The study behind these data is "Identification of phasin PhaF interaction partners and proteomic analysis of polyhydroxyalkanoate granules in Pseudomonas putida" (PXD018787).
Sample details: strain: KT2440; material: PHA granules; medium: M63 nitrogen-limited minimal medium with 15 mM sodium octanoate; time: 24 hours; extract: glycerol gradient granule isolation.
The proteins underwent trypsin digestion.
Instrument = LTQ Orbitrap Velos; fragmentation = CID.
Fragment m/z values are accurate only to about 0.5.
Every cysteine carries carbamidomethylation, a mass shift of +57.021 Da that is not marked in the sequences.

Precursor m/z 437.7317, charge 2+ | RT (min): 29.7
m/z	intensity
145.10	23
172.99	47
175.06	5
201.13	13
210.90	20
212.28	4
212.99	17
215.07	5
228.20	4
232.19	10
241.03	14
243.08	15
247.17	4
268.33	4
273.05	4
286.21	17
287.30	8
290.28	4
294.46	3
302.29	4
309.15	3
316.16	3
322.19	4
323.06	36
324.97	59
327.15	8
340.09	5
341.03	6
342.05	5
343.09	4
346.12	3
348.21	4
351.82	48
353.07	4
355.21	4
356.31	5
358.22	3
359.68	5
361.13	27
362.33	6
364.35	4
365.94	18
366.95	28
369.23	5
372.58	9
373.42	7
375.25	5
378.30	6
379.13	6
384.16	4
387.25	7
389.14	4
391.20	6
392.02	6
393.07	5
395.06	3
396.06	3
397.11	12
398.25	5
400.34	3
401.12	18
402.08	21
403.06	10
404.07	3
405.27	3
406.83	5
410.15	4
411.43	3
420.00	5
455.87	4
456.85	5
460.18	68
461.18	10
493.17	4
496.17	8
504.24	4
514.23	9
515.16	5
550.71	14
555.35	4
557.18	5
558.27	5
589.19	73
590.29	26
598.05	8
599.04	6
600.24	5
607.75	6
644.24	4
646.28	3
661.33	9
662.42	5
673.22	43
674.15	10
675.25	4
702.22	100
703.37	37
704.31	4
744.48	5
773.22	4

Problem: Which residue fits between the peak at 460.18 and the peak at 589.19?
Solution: The step is 129.01; glutamate (E) has residue mass 129.04 and matches it.

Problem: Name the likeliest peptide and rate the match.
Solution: TALEVEGR
ID confidence: secure
Close rivals: n/a

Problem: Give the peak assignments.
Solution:
a2 145.10
b2 172.99
y1 175.06
y2-NH3 215.07
y2 232.19
b3 or y5-H2O²⁺ 286.21
y6²⁺ 351.82
y3 361.13
b4-H2O 397.11
y4 460.18
y4+i 461.18
b5-H2O 496.17
b5 514.23
y5 589.19
y5+i 590.29
y6 702.22
y6+i 703.37